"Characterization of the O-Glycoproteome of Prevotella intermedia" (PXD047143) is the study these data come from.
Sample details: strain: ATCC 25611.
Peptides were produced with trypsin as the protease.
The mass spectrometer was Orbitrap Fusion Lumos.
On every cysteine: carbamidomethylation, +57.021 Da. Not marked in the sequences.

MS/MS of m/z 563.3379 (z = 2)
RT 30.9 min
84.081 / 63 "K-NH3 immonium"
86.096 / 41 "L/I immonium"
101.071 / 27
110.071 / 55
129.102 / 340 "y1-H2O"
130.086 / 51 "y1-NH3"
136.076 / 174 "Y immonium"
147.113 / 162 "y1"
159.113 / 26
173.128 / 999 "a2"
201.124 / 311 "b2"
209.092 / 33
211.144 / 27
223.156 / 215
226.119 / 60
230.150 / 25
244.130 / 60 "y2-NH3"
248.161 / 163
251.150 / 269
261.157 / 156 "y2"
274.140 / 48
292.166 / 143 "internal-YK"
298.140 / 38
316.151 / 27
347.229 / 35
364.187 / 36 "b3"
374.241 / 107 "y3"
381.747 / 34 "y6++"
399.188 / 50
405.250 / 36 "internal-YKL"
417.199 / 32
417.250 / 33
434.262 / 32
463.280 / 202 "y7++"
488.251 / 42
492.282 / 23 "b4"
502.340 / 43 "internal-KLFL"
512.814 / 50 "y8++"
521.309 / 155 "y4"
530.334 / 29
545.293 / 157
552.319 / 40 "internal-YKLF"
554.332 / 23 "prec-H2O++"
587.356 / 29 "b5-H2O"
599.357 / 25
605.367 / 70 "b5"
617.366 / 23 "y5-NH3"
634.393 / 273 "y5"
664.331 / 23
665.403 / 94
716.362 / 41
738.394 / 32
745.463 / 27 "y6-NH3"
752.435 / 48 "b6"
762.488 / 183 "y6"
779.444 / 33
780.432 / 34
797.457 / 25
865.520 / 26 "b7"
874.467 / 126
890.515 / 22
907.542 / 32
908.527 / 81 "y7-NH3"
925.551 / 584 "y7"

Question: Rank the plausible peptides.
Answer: TVYKLFLNK
Conf.: 0.99

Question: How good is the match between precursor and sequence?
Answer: Calculated m/z 563.3370 implies an error of +1.7 ppm.

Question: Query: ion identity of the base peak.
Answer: The peak at m/z 173.128 is a2: the first 2 residues (TV), charge 1+, minus CO.

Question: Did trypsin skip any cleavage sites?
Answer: 1 missed, following K4.

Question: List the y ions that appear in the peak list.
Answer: y1, y2, y3, y4, y5, y6, y7 and y8.